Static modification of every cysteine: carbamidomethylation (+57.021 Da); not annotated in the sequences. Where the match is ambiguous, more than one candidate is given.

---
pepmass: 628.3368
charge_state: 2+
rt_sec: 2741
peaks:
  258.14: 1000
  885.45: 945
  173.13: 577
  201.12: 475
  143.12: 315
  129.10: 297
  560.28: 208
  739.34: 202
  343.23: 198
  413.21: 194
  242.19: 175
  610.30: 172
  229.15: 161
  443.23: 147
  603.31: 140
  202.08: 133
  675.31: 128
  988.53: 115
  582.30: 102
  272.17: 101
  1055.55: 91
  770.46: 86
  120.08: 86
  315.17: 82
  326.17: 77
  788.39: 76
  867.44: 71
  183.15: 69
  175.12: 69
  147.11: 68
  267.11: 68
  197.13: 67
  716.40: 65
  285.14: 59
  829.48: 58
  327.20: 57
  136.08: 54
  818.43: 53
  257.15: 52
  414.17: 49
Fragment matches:
258.14 → b3
885.45 → y7
173.13 → a2
201.12 → b2
129.10 → y1-18
560.28 → y4
739.34 → int PLDFHE
413.21 → y3
610.30 → int PLDFH
443.23 → y7(2+)
675.31 → y5
1055.55 → y9
120.08 → imm(F)
326.17 → int PLD
788.39 → y6
867.44 → y7-18
147.11 → y1
267.11 → int HE
285.14 → int FH
Peptide call: SLGIPLDFHEK
Posterior probability: 99%
Modifications: none | Calculated monoisotopic mass: 1254.6608 Da | Matched intensity: 69% | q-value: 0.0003 | Neutral mass: 1254.659 Da | Order not shown by the fragments: S1-L2, H9-E10

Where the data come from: Digestion: trypsin. MS instrument: Q Exactive Plus | fragmentation: HCD.